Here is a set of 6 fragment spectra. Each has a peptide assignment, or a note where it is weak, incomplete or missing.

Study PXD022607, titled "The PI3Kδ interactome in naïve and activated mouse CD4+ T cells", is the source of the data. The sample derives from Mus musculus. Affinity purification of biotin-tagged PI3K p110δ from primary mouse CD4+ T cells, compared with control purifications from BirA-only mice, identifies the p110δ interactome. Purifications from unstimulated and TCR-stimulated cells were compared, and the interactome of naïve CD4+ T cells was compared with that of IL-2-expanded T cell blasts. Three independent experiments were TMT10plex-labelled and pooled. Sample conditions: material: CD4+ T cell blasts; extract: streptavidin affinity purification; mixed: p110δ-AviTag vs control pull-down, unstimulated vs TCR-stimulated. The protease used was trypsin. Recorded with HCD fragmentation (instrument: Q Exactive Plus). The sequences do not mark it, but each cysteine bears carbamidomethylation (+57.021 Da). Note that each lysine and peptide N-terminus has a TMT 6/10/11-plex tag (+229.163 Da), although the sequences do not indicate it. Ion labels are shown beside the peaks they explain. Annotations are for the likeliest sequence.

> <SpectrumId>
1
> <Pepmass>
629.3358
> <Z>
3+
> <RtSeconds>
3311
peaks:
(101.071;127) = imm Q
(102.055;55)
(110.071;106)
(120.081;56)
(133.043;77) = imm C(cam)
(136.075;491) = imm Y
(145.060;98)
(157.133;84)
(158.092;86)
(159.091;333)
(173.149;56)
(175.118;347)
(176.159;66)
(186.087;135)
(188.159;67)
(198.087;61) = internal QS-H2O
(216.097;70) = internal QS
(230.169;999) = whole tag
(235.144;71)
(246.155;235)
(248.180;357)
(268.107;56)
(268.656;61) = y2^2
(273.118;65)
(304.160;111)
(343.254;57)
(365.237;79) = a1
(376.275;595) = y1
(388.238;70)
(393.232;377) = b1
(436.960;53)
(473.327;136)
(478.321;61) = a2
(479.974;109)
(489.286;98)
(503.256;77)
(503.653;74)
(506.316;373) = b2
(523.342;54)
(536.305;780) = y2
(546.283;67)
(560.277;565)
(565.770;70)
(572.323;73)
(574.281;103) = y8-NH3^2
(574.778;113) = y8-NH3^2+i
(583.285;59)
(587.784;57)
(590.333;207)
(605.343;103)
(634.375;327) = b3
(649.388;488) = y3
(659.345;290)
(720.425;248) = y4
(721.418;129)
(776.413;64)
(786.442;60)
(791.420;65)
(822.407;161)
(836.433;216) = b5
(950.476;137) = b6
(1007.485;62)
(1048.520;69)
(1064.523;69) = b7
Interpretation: YLQSDNNTALCK picked at isotope +1 (very high)
PTMs: only the fixed ones
Elemental formula: C75[13C]8H135N19[15N]2O26S
Share of listed intensity explained: 53%
Order not fixed by the main ion series: S4-D5

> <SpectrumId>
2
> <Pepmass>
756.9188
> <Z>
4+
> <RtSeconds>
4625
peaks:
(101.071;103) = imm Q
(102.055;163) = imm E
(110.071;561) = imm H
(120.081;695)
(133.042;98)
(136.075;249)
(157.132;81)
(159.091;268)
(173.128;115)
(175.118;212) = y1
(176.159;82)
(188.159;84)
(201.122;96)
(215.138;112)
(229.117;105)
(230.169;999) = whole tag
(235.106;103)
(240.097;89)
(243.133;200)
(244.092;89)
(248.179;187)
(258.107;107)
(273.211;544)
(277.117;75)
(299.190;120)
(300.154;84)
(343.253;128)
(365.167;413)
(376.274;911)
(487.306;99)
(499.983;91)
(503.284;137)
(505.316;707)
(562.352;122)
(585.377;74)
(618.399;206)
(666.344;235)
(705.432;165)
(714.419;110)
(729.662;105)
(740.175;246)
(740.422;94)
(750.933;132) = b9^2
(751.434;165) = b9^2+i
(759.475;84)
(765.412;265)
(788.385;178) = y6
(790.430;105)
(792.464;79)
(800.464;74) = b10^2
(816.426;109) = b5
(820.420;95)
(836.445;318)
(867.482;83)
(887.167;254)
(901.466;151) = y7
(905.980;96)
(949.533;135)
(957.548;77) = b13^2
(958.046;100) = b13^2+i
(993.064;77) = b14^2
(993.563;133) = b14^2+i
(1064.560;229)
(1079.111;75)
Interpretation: TLQEDLVKDVLSNAHIQNELER picked at isotope +2 (moderate)

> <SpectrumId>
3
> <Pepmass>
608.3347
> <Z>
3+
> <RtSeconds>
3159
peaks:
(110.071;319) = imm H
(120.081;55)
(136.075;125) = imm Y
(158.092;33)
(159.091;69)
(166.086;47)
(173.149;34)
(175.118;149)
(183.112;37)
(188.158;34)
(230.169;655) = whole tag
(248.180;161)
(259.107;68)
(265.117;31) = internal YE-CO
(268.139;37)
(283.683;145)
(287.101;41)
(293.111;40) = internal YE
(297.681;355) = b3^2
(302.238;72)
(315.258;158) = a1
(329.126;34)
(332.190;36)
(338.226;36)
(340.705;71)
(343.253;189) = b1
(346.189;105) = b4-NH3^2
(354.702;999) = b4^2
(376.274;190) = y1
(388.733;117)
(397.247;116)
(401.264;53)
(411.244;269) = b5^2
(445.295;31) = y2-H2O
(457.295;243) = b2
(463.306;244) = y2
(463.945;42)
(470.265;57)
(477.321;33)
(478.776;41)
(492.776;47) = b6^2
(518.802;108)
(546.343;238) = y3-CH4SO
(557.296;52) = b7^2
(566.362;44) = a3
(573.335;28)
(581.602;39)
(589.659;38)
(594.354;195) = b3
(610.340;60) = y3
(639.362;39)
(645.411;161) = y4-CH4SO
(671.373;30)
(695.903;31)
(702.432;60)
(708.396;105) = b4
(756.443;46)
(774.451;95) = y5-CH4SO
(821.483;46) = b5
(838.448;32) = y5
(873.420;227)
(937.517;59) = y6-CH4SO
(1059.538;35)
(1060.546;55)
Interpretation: LNHNLYEVM[Oxidation]SK picked at isotope +1 (very high)
PTMs: oxidation on M9
Elemental formula: C75[13C]8H134N18[15N]2O23S
Share of listed intensity explained: 68%
Order not fixed by the main ion series: none

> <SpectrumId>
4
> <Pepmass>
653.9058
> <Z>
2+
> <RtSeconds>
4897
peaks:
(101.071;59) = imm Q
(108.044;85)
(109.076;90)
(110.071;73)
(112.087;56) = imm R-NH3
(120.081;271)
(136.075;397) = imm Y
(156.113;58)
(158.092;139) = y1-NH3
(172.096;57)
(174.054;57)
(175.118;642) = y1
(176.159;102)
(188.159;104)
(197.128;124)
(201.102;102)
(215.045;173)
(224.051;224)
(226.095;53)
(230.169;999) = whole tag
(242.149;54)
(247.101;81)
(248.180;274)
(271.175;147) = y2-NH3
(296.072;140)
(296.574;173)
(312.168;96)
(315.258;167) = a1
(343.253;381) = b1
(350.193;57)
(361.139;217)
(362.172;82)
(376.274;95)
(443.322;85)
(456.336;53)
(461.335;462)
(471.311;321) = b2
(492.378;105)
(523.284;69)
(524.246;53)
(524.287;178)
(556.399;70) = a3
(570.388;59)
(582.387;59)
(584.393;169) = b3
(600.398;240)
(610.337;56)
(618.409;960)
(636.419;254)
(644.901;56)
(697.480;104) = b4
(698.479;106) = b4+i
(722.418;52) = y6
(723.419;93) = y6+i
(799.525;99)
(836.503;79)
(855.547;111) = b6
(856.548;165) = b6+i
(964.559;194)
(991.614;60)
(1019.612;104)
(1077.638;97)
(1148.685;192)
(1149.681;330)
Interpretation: LQILTGYLR picked at isotope +1 (very high)
PTMs: only the fixed ones
Elemental formula: C58[13C]4H105N14[15N]O15
Share of listed intensity explained: 38%
Order not fixed by the main ion series: T5-G6, Y7-L8

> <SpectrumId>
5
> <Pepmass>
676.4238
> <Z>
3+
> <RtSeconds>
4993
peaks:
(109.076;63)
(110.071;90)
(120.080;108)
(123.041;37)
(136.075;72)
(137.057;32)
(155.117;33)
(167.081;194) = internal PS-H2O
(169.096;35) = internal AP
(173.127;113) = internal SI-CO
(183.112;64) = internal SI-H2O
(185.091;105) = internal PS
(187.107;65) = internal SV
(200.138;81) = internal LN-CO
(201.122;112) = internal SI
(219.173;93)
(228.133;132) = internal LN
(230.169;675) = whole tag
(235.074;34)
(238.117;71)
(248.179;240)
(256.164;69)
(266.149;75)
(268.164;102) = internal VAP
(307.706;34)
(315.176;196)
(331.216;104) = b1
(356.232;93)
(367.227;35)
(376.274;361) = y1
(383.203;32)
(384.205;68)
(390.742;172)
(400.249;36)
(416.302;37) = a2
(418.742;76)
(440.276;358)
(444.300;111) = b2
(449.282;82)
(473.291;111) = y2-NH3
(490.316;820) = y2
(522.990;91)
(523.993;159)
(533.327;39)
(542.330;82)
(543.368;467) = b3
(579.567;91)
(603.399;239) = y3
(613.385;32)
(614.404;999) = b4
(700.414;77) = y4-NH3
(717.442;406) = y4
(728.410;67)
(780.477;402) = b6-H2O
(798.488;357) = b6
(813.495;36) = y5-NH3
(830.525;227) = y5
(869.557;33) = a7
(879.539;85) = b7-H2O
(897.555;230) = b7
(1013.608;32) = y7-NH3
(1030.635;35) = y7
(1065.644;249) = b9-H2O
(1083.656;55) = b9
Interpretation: TIVAPSVVSILNINK picked at isotope +1 (very high)
PTMs: only the fixed ones
Elemental formula: C87[13C]8H166N20[15N]2O25
Share of listed intensity explained: 72%
Order not fixed by the main ion series: P5-S6

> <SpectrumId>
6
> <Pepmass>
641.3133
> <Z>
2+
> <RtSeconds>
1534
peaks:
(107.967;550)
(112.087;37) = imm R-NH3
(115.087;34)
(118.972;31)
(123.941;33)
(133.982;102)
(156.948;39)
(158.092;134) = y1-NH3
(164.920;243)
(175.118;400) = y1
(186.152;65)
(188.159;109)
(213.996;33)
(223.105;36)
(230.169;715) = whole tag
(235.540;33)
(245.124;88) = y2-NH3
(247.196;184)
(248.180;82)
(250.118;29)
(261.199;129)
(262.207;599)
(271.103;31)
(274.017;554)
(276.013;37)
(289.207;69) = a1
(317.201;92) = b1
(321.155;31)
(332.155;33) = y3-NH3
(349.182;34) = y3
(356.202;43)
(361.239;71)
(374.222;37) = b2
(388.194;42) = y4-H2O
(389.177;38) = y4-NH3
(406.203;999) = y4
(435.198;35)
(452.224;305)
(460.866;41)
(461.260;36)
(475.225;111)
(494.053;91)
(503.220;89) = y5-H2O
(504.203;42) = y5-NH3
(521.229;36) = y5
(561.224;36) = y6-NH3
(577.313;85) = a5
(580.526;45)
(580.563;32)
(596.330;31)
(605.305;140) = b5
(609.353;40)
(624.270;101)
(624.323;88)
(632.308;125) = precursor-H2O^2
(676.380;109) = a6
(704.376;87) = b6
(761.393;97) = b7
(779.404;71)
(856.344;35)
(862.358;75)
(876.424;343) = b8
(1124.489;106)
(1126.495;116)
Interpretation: SGSGSVGN[Deamidated]GSSR (very high)
PTMs: deamidation on N8
Elemental formula: C46[13C]4H85N16[15N]O22
Share of listed intensity explained: 47%
Order not fixed by the main ion series: S3-S5